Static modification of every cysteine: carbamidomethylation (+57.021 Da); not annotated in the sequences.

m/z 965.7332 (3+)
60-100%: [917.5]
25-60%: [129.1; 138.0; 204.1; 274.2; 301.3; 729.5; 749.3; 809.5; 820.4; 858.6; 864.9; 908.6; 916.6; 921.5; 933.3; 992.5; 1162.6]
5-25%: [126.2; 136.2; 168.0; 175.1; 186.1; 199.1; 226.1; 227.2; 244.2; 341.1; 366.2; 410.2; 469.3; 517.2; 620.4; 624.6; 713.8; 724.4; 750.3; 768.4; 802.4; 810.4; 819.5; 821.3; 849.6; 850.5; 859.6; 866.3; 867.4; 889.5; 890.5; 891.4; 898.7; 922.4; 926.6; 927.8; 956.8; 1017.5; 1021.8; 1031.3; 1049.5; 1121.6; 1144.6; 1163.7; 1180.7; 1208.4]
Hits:
* EPASSIHDETLPGGS(+79.97)ESEATASDEENR: uncertain, 40%
* EPASS(+79.97)IHDETLPGGSESEATASDEENR: outside chance, 25%
* EPAS(+79.97)SIHDETLPGGSESEATASDEENR: outside chance, 20%
* EPASSIHDETLPGGSES(+79.97)EATASDEENR: outside chance, 10%
Same sequence; the site is what is uncertain.
Neutral mass: 2894.178 Da
Assigned peaks (first sequence):
175.1 y1+
274.2 y4++
749.3 y6+
820.4 y7+
921.5 y8+
992.5 y9+
1121.6 y10+
1208.4 y11+
858.6 y16++
227.2 b2+
1180.7 b11+
802.4 y7-H2O+
916.6 y18-H3PO4++
819.5 b8-H2O+
1049.5 b10-H2O+
1162.6 b11-H2O+
199.1 a2+
933.3 precursor-H3PO4+++
750.3 y6+ isotope
821.3 y7+ isotope
922.4 y8+ isotope
1163.7 b11-H2O+ isotope

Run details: Source organism: Homo sapiens. Sample details: material: fresh frozen brain tissue; clinical group: normal brain. MS used: Orbitrap Fusion Lumos. Fragments were measured at unit resolution, so match them within 0.5 m/z.